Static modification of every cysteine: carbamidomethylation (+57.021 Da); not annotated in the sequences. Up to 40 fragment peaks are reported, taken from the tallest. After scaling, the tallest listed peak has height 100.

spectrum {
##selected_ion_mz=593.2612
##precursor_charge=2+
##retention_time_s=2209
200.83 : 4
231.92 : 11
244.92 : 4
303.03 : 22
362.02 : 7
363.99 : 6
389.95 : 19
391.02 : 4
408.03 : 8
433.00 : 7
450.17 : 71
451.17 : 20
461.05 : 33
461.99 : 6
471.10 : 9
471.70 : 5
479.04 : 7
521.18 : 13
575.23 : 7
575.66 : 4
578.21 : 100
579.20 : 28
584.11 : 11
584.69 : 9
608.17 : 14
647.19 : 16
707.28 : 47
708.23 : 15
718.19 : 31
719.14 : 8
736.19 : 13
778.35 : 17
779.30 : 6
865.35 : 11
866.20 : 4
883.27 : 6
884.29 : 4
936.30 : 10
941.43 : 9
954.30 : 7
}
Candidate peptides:
1. EDYAEGAFAGR, probability 99%
Modified residues: none; Formula: C51H72N14O19; Calculated mass: 1184.5098 Da; Precursor mass error: -1.7 ppm; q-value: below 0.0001; Residues the ladder does not order: E1-D2, G10-R11
Ion assignments: {"y6": 578.21, "y4": 450.17, "y7": 707.28, "b4-H2O": 461.05, "b7-H2O": 718.19, "y6 M+1": 579.20, "y3": 303.03, "y4 M+1": 451.17, "y8^2+ or b3-H2O": 389.95, "y8": 778.35, "b6-H2O": 647.19, "y7 M+1": 708.23, "b5": 608.17, "y5": 521.18, "b7": 736.19, "precursor-H2O^2+": 584.11, "b8-H2O": 865.35, "y2": 231.92, "b9-H2O": 936.30, "y9^2+": 471.10, "y9": 941.43, "b7-H2O M+1": 719.14, "b3": 408.03, "b9": 954.30, "b4": 479.04, "y8 M+1": 779.30, "b4-H2O M+1": 461.99, "b8": 883.27, "b8-H2O M+1": 866.20, "b2": 244.92, "b8 M+1": 884.29}

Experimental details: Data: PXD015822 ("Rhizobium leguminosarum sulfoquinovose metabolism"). The sample was taken from Rhizobium cf. leguminosarum. Enzymatic digestion was performed using trypsin. Precursors were fragmented using CID; instrument: LTQ Orbitrap Elite. The fragment scans are low resolution (about ±0.5 m/z).